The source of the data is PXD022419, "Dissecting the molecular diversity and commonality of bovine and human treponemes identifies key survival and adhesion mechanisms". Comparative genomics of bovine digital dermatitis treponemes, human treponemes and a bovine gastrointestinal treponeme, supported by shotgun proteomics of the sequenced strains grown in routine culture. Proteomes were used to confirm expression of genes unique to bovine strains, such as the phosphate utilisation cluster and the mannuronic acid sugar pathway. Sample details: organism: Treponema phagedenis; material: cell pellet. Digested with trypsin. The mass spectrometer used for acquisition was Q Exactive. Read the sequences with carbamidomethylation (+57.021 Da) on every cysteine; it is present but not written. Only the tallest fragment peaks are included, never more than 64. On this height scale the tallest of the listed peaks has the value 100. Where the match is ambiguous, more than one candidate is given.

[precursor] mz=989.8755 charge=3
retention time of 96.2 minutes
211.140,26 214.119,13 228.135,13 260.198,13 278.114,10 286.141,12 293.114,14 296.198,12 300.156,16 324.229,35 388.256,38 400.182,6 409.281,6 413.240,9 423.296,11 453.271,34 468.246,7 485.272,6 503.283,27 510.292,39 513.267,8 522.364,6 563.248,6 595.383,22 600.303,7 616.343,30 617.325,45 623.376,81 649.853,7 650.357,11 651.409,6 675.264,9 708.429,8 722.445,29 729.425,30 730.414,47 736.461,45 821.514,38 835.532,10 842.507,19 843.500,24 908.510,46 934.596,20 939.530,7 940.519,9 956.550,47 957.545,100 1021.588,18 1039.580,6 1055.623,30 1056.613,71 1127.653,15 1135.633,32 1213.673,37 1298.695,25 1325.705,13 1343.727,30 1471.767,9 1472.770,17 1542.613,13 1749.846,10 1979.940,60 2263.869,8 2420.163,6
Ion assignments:
y2 +IK	260.198
y4 +GA	388.256
y6 +NN	616.343
y7 +L	729.425
y8 +L	842.507
y9 +N	956.550
y10 +V	1055.623
y12 +SA	1213.673
y14 +EE	1471.767
b3 +VVP	296.198
b4 +I	409.281
b5 +I	522.364
b6 +E	651.409
b7 +G	708.429
b8 +I	821.514
b9 +I	934.596
y5-NH3	485.272
y6-NH3²⁺	300.156
y8-NH3²⁺	413.240
y9-NH3	939.530
y13-NH3	1325.705
IGD internal	286.141
PII internal	324.229
GDLN internal	400.182
VPII internal	423.296
PIIE internal	453.271
PIIEG internal	510.292
PIIEGI internal	623.376
Peptide: VVPIIEGIIGDLNYEESAVNLLNNGAIK
Certainty: 0.99
PTMs: none | Error: +2.8 ppm | Bonds covered: 16 of 27 | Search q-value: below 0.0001 | Neutral mass: 2966.605 Da | Order not shown by the fragments: V1-P3, G10-Y14, S17-A18, G25-A26, I27-K28